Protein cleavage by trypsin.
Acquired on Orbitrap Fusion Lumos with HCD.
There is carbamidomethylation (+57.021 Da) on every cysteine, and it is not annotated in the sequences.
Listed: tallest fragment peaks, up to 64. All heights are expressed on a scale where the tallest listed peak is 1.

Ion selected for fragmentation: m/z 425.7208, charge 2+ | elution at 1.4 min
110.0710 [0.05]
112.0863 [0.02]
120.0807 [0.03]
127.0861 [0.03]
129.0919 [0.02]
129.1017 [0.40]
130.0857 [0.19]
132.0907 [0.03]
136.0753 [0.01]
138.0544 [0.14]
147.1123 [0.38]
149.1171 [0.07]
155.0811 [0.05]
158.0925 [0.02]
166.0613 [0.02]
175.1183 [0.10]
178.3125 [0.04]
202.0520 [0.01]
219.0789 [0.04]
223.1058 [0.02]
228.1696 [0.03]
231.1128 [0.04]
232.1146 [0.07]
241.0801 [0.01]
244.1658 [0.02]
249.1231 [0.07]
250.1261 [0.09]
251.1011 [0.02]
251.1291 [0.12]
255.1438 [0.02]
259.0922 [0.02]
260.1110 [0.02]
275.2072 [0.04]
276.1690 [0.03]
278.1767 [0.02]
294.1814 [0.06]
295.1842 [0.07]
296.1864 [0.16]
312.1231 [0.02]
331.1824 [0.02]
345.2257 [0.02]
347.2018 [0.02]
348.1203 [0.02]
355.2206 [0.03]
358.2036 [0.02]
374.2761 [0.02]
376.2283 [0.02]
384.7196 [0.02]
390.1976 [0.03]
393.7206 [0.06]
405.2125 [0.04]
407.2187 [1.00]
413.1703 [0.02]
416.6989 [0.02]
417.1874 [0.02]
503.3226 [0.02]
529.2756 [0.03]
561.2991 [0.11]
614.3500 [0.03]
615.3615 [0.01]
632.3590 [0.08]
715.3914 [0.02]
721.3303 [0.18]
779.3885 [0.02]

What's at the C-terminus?
K (lysine).

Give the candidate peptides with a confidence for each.
1) AM[+15.9949]EEKVK | 99%

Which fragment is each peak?
129.1017  y1-H2O
147.1123  y1
130.0857  y1-NH3
632.3590  y5
393.7206  p-CH4SO 2+
155.0811  b2-CH4SO
219.0789  b2
390.1976  y6 2+
614.3500  y5-H2O
228.1696  y2-H2O
358.2036  y6-CH4SO 2+
374.2761  y3
503.3226  y4
779.3885  y6
348.1203  b3
715.3914  y6-CH4SO